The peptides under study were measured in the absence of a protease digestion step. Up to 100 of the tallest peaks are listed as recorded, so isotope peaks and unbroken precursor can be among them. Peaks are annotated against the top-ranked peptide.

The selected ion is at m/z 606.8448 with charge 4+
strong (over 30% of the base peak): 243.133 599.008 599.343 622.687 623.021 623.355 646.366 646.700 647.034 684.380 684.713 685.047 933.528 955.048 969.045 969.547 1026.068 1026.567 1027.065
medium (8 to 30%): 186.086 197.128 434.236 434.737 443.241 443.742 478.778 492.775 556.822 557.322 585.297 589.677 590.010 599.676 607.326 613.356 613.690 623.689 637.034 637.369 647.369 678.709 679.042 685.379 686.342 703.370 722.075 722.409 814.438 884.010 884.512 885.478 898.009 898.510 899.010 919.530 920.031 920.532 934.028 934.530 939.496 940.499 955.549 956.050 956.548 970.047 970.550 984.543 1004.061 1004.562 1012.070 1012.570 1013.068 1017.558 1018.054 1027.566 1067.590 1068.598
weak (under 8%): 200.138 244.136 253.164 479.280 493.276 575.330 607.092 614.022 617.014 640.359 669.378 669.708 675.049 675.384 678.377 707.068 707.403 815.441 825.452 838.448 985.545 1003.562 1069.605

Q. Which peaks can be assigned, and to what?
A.
  186.09 internal AN
  200.14 internal KA
  243.13 y2-18
  244.14 y2-18 isotope
  253.16 b2-17
  434.24 b8-18^2
  434.74 b8-18^2 isotope
  443.24 b8^2
  443.74 b8^2 isotope
  492.78 b9^2
  493.28 b9^2 isotope
  556.82 b10^2
  557.32 b10^2 isotope
  575.33 b16^3
  585.30 b5
  599.01 b17^3
  599.34 b17^3 isotope
  599.68 b17^3 2nd isotope
  622.69 b18^3
  623.02 b18^3 isotope
  623.36 b18^3 2nd isotope
  623.69 b18^3 3rd isotope
  646.37 b19^3
  646.70 b19^3 isotope
  647.03 b19^3 2nd isotope
  647.37 b19^3 3rd isotope
  684.38 b20^3
  684.71 b20^3 isotope
  685.05 b20^3 2nd isotope
  685.38 b20^3 3rd isotope
  686.34 b6
  722.08 b21^3
  722.41 b21^3 isotope
  814.44 b7
  815.44 b7 isotope
  885.48 b8
  898.01 b17^2
  898.51 b17^2 isotope
  899.01 b17^2 2nd isotope
  933.53 b18^2
  934.03 b18^2 isotope
  934.53 b18^2 2nd isotope
  956.55 a9
  969.05 b19^2
  969.55 b19^2 isotope
  970.05 b19^2 2nd isotope
  970.55 b19^2 3rd isotope
  984.54 b9
  985.55 b9 isotope
  1017.56 b20-17^2
  1018.05 b20-17^2 isotope
  1026.07 b20^2
  1026.57 b20^2 isotope
  1027.07 b20^2 2nd isotope
  1027.57 b20^2 3rd isotope

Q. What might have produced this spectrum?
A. LREGETKAVKTVRTPGAAANLEL
ID confidence: high
Close rivals: none close

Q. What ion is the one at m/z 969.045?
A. m/z 969.045 is labelled b19^2, which refers to the first 19 residues (LREGETKAVKTVRTPGAAA), charge 2+.